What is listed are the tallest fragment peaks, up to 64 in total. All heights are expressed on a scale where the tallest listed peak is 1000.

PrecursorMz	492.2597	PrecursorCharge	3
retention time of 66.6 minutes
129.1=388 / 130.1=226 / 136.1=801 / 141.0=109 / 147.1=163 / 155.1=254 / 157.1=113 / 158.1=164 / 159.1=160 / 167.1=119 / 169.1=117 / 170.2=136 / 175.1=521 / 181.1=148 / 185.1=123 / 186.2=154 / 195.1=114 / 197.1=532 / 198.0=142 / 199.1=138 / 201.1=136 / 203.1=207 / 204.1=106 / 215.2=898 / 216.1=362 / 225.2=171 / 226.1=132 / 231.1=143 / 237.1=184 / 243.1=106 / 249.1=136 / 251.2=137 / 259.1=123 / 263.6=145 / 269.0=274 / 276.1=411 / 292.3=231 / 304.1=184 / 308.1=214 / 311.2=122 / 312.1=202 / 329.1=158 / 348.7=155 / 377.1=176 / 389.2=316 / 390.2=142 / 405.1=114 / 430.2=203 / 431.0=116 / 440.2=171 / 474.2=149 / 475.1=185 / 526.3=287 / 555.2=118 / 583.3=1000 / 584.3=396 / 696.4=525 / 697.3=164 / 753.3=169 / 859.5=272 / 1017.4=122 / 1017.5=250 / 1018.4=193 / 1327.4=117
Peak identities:
136.1 → imm Y
157.1 → y1-H2O
158.1 → y1-NH3
175.1 → y1
195.1 → y3++
215.2 → a2
225.2 → b2-H2O
243.1 → b2
259.1 → y2-NH3
263.6 → y4++
276.1 → y2
292.3 → y5++
312.1 → b3-H2O
348.7 → y6++
389.2 → y3
430.2 → y7++ or a4
440.2 → b4-H2O
475.1 → b9++
526.3 → y4
583.3 → y5
584.3 → y5 13C
696.4 → y6
697.3 → y6 13C
859.5 → y7
1017.5 → y9
1018.4 → y9 13C
Proposed peptide: ELSQGTYLGHITR
Reliability: high
Mods: none; Monoisotopic mass: 1473.7576 Da; Explained intensity: 55%; Bond coverage: 9 of 12; Source protein: tRNA-dihydrouridine(20/20a) synthase (dusA, Q8X5V6); Species: Escherichia coli; Observed mass: 1473.757 Da; Order not shown by the fragments: E1-L2, S3-Q4, G5-T6

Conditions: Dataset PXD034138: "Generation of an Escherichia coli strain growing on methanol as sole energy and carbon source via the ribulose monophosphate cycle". The biological material was derived from Escherichia coli. Experimental condition: material: cells. The sample was digested using trypsin. What were the spectra measured on? Orbitrap Fusion Lumos. Fragments were measured at unit resolution, so match them within 0.5 m/z.